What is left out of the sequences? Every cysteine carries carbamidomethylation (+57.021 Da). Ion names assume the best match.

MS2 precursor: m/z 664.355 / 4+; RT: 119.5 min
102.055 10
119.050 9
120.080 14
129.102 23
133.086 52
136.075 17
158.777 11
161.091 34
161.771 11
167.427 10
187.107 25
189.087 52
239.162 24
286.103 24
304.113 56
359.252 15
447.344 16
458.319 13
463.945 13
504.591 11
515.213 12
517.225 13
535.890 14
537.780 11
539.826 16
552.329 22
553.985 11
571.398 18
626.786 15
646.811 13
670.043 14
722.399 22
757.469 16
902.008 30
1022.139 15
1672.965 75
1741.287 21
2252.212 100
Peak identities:
- y3 +KGR-(-0.98), 359.252
- y4 +V, 458.319
- y5 +L, 571.398
- y15, 1672.965
- y19^3, 722.399
- y20 +S, 2252.212
- b2 +TS, 189.087
- b3 +D, 304.113
- b3-H2O, 286.103
- a2, 161.091
- internal-VS, 187.107
- Imm-E, 102.055
- Imm-F, 120.080
- Imm-Y, 136.075
Possible identities:
1. TSDVSSYLEGQAAKEFIAWLVKGR-(-0.98) [0.90]
Modified residues: amidation on the C-terminus; Formula: C120H188N32O36; Monoisotopic mass: 2653.3864 Da; Explained intensity: 54%; Backbone bonds with an ion: 8 of 23; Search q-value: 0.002; From protein: Pro-glucagon (Gcg, P55095); Location: 104-127; Organism: Mus musculus; Measured neutral mass: 2653.391 Da

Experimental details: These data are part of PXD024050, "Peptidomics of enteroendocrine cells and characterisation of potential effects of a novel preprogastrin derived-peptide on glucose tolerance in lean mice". This one is from Mus musculus. Sample preparation did not include digestion with a protease. Instrument = Q Exactive.